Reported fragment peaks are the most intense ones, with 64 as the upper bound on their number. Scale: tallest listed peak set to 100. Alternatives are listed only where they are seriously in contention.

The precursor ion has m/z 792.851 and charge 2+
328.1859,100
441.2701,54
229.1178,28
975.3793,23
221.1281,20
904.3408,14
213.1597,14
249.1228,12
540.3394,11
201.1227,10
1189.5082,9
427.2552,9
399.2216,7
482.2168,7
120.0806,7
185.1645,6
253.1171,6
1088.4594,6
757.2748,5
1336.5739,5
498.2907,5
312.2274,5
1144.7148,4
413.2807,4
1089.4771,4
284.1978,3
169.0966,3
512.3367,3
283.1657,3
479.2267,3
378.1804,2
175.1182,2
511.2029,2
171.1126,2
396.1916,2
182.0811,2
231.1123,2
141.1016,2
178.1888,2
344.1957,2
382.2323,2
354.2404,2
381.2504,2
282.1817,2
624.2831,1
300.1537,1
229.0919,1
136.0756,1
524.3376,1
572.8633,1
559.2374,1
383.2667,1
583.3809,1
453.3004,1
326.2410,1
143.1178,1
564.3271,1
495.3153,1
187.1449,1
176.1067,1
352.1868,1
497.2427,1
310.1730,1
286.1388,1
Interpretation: TFFTLAFC(+57.02)DFC(+57.02)R
Conf.: confident, 99%
Modified residues: carbamidomethylation on C8 and carbamidomethylation on C11 | Chemical formula: C73H101N17O19S2 | Calculated mass: 1583.6901 Da | Explained intensity: 27% | Backbone bonds with an ion: 8 of 11 | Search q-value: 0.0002 | Precursor neutral mass: 1583.687 Da | Order not shown by the fragments: T1-F2, C8-D9, F10-C11
Annotation: 120.0806 is immonium F; 175.1182 is y(1); 221.1281 is a(2); 231.1123 is b(2)-H2O; 249.1228 is b(2); 378.1804 is b(3)-H2O; 396.1916 is b(3); 479.2267 is b(4)-H2O; 482.2168 is y(3); 497.2427 is b(4); 757.2748 is y(5); 904.3408 is y(6); 975.3793 is y(7); 1088.4594 is y(8); 1189.5082 is y(9); 1336.5739 is y(10)

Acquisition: The protease used was trypsin. The mass spectrometer was Orbitrap Fusion Lumos.